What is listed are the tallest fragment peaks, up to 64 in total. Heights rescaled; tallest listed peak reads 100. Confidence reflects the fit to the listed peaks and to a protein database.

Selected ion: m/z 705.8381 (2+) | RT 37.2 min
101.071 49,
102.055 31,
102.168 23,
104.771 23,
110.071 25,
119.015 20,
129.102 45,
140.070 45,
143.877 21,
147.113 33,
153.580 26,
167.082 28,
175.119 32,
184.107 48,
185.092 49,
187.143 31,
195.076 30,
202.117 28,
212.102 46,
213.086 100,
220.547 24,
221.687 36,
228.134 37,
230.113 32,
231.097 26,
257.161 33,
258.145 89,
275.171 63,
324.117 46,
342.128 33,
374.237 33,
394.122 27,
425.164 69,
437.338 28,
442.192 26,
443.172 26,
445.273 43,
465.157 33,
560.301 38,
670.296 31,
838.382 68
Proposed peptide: QTETIDYDAVQK, 99%
Mods: none
Molecular formula: C60H95N15O24
Explained intensity: 62%
Source protein: Serine hydroxymethyltransferase (glyA, A0A0K2G6K8)
Residues: 153-164
Organism: Nitrospira moscoviensis
Measured neutral mass: 1409.662 Da
Fragment ions:
213.086: b_2-NH3
258.145: y_2-NH3
838.382: y_7
275.171: y_2
101.071: a_1
212.102: b_2-H2O
129.102: y_1-H2O
445.273: y_4
560.301: y_5
228.134: int VQ
374.237: y_3
147.113: y_1
465.157: int DYDA
342.128: b_3-NH3
257.161: y_2-H2O
230.113: b_2
102.055: immonium E
670.296: b_6-H2O
202.117: a_2
394.122: int DYD
443.172: b_4-NH3
442.192: b_4-H2O
231.097: int TE

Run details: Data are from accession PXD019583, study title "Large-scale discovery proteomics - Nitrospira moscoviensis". Organism of origin: Nitrospira moscoviensis. For digestion, trypsin was used. Instrument = Q Exactive.